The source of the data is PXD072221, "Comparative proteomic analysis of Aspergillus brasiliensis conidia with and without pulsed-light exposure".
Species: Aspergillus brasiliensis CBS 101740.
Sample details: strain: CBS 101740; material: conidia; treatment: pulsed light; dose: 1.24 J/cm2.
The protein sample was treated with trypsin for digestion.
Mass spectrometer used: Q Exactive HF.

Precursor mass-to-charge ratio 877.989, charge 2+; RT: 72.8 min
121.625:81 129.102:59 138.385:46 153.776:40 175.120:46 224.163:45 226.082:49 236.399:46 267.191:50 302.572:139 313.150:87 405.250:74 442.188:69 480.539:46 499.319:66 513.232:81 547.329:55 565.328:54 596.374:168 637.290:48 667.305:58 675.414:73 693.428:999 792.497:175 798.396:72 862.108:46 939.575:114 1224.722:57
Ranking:
#1 ETGATATALFVPPPLAAK, probability 90%
Calculated mass: 1753.9614 Da
Intensity explained: 66%
Bonds covered: 6 of 17
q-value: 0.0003
Species: Aspergillus brasiliensis
Order not fixed by the main ion series: E1-A6, T7-L9, P14-K18
Peak assignments: 693.428 is y7, 792.497 is y8, 596.374 is y6, 939.575 is y9, 513.232 is b6-H2O, 405.250 is PPPL internal, 798.396 is b9-H2O, 442.188 is b5-H2O, 499.319 is y5, 129.102 is y1-H2O, 1224.722 is y12